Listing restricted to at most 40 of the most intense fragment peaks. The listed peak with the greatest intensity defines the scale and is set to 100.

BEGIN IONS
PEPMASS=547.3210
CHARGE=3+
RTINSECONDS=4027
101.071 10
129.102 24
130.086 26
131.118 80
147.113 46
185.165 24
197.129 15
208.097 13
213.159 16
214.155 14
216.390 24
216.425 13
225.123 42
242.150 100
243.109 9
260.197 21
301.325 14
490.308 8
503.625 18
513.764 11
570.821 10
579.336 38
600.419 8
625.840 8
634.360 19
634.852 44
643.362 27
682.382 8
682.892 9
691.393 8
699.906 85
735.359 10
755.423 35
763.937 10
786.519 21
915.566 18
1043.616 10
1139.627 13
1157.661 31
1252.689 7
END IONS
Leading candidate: LQLQNQESVRALLK (prob. 99%)
Chemical formula: C71H126N22O22; Calculated monoisotopic mass: 1638.9417 Da; Mass error: -0.3 ppm; Protein match: SRC kinase signaling inhibitor 1 (Srcin1, A0A571BG39); Protein positions: 675-688; Taxon: Mus musculus; Neutral mass: 1638.941 Da; Order taken from the database: S8-V9, R10-L12
Assigned peaks: 101.071 [imm Q] | 129.102 [y1-H2O] | 130.086 [y1-NH3] | 147.113 [y1] | 214.155 [a2] | 225.123 [b2-NH3] | 242.150 [b2] | 243.109 [QN internal] | 260.197 [y2] | 570.821 [y10-NH3++] | 579.336 [y10++] | 600.419 [y5] | 634.360 [y11-H2O++] | 634.852 [y11-NH3++] | 643.362 [y11++] | 691.393 [y12-NH3++] | 699.906 [y12++] | 755.423 [y13-NH3++] | 763.937 [y13++] | 786.519 [y7] | 915.566 [y8] | 1043.616 [y9] | 1157.661 [y10]

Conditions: Source organism: Mus musculus. The sample: strain: C57BL/10J; extract: SDS lysate, MED FASP LysC and trypsin digest. Proteolytic enzyme: trypsin. The mass spectrometer used was Q Exactive HF, with HCD as the fragmentation method.